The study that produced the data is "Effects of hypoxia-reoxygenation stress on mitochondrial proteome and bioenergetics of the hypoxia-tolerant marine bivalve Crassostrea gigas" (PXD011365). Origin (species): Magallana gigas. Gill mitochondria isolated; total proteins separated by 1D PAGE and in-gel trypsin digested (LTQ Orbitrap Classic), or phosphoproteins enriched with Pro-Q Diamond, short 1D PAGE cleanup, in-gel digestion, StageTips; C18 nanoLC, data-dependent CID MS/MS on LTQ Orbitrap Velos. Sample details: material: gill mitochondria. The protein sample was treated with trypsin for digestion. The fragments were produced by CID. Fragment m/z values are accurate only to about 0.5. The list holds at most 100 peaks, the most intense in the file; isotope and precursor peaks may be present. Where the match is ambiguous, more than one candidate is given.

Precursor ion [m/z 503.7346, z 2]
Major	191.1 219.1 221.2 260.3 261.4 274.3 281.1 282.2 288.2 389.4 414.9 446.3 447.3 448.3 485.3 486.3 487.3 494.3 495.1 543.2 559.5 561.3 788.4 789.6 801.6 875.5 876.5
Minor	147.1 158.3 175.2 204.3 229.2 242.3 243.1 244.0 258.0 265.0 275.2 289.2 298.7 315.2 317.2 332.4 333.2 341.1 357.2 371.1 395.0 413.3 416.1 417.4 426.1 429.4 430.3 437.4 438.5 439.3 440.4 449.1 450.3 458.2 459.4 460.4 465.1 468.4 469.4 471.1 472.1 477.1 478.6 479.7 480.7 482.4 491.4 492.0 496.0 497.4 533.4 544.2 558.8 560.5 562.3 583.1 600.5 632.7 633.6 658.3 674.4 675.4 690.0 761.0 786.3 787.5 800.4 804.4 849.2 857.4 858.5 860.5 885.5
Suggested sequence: MSNDLGGGAGK, probability 0.99
Calculated mass: 1005.4549 Da
Precursor error: -0.3 ppm
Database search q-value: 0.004
Specificity: one end was not made by the enzyme
Identified fragments:
  147.1 y1
  191.1 a2
  204.3 y2
  219.1 b2
  275.2 y3
  333.2 b3
  446.3 y6
  447.3 y6 iso1
  448.3 b4
  449.1 b4 iso1
  495.1 p-H2O++
  543.2 b5-H2O
  559.5 y7
  560.5 y7 iso1
  561.3 b5
  562.3 b5 iso1
  658.3 b7-NH3
  674.4 y8
  786.3 b9-NH3
  788.4 y9
  789.6 y9 iso1
  857.4 y10-H2O
  858.5 y10-NH3
  860.5 b10
  875.5 y10
  876.5 y10 iso1